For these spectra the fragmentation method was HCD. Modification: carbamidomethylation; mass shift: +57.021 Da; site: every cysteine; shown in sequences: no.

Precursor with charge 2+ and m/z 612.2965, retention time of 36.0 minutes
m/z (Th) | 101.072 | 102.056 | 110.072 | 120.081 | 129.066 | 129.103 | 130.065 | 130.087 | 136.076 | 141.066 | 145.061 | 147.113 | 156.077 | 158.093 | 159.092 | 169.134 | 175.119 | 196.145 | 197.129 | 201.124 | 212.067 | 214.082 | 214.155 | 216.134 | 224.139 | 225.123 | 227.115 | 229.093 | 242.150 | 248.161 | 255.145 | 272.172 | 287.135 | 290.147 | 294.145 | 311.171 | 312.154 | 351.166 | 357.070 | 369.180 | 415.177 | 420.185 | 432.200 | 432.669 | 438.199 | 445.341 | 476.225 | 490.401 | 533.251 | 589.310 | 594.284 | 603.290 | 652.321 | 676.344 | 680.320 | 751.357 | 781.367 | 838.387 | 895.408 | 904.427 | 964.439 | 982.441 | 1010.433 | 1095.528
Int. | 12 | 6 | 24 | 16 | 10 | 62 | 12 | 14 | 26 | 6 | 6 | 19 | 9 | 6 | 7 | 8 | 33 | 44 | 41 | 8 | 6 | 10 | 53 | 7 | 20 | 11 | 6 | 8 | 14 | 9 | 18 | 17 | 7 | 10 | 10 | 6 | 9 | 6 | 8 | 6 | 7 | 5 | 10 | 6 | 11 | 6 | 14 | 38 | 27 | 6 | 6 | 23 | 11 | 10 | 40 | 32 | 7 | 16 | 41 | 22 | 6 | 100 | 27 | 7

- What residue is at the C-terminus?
  Arginine [R].

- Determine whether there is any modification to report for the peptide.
  No, none.

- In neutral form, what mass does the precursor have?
  1222.578 Da [(m/z − 1.00728) × 2].

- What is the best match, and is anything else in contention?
  QLSGSAFTCPR (0.99)

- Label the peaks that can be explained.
  175.119 → y1
272.172 → y2
432.200 → y3
533.251 → y4
680.320 → y5
751.357 → y6
838.387 → y7
895.408 → y8
982.441 → y9
1095.528 → y10
242.150 → b2
158.093 → y1-NH3
255.145 → y2-NH3
415.177 → y3-NH3
964.439 → y9-H2O
224.139 → b2-H2O
225.123 → b2-NH3
311.171 → b3-H2O
312.154 → b3-NH3
369.180 → b4-NH3
101.072 → a1
214.155 → a2
603.290 → parent-H2O²⁺
145.061 → internal SG
201.124 → internal LS
120.081 → imm F

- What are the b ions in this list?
  b2.

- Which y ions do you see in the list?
  y1, y2, y3, y4, y5, y6, y7, y8, y9 and y10.